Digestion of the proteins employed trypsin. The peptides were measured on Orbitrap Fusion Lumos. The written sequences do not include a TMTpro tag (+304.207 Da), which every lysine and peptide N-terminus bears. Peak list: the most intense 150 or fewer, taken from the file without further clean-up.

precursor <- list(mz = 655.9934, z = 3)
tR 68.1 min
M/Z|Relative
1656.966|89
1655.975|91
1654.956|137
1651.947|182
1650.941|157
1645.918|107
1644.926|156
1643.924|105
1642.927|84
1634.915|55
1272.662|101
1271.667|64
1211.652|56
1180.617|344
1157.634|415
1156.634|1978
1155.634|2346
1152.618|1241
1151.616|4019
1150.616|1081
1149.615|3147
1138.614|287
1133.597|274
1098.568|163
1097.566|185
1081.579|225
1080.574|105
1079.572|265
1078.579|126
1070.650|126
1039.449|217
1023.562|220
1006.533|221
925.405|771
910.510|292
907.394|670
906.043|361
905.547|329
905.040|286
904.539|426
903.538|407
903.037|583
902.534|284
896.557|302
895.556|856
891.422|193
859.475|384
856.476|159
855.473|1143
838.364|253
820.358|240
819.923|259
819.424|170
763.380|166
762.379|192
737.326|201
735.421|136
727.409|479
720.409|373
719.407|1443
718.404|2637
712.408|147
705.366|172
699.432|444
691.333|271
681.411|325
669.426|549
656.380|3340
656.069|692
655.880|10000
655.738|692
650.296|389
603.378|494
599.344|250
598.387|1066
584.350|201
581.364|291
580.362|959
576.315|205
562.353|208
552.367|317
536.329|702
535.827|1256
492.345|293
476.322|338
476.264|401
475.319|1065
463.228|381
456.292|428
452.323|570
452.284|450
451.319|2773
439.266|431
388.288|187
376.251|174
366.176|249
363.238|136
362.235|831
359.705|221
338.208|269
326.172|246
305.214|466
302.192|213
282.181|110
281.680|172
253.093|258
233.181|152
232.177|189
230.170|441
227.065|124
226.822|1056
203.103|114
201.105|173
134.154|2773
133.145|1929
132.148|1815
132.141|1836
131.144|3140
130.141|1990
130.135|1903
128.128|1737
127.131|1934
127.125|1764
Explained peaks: y1 = 451.319 | y2 = 598.387 | y3 = 669.426 | b3 = 650.296 | b4 = 737.326 | b6 = 925.405 | y6-H2O = 1023.562 | b5-H2O = 820.358 | b6-H2O = 907.394 | intact tag = 305.214 | tag reporter = 127.125 | tag reporter = 127.131 | tag reporter = 128.128 | tag reporter = 130.135 | tag reporter = 130.141 | tag reporter = 131.144 | tag reporter = 132.141 | tag reporter = 132.148 | tag reporter = 133.145 | tag reporter = 134.154 | y1 M+1 = 452.323
Potential peptides:
1. DDDSTSWGEAFK 99%
Explained intensity: 32%
Observed mass: 1964.958 Da
Residues whose order the peaks leave open: D1-D3, T5-S6, W7-E9
Apparently also in the isolation window: GLQDPMPIDHIDAETTEK (4+, m/z 655.35): b2 = 475.319 | y2 = 580.362 | b3 = 603.378 | y3 = 681.411 | b4 = 718.404 | y7 = 1097.566 | b8 = 1156.634 | b9 = 1271.667